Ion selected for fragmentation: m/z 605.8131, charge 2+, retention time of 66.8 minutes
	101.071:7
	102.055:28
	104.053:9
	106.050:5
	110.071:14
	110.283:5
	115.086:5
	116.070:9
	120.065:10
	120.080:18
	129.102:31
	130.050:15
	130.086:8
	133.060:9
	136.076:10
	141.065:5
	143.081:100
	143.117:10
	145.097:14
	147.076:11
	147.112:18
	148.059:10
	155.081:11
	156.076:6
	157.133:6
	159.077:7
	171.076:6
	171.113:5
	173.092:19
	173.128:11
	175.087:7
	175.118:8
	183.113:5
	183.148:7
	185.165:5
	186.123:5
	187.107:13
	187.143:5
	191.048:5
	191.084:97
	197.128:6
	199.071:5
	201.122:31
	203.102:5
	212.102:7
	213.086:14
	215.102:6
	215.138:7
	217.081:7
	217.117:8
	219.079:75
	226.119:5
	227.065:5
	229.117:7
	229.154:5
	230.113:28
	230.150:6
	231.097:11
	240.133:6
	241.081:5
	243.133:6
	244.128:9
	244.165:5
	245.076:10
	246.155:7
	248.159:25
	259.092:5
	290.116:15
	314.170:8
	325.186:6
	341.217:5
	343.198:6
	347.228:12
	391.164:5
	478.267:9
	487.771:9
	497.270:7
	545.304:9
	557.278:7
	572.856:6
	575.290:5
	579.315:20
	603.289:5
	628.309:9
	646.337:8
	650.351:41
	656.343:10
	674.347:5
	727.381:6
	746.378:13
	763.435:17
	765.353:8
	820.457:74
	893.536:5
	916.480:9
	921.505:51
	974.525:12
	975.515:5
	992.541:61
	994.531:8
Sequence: SMATGLATMVTK
Assignment confidence: 0.99
Mods: none
Monoisotopic mass: 1209.6097 Da
Precursor mass error: +1.6 ppm
Intensity explained: 55%
Cleavages seen: 10 of 11
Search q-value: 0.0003
Observed mass: 1209.612 Da
Fragment annotation:
m/z 104.053: immonium M
m/z 129.102: y1-H2O
m/z 130.086: y1-NH3
m/z 141.065: internal TG-H2O
m/z 143.117: internal GL-CO
m/z 145.097: internal AT-CO
m/z 147.112: y1
m/z 155.081: internal AT-H2O
m/z 159.077: internal TG
m/z 171.113: internal GL
m/z 173.092: internal AT
m/z 173.128: internal VT-CO
m/z 183.113: internal VT-H2O
m/z 191.084: a2
m/z 201.122: internal VT
m/z 212.102: internal ATG-H2O
m/z 219.079: b2
m/z 230.113: internal ATG
m/z 230.150: y2-H2O
m/z 248.159: y2
m/z 290.116: b3
m/z 343.198: internal ATGL
m/z 347.228: y3
m/z 391.164: b4
m/z 478.267: y4
m/z 487.771: y10-H2O(2+)
m/z 579.315: y5
m/z 650.351: y6
m/z 763.435: y7
m/z 820.457: y8
m/z 921.505: y9
m/z 974.525: y10-H2O
m/z 975.515: y10-NH3
m/z 992.541: y10

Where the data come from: Material from Blautia producta ATCC 27340 = DSM 2950 was analysed. Sample details: strain: DSM 2950; genome: CP039126; material: cells; time: exponential phase; medium: YCFA; extract: low-molecular-weight fraction, basic depletion (ACN/TEAB). Digestion: trypsin. For these spectra the fragmentation method was HCD.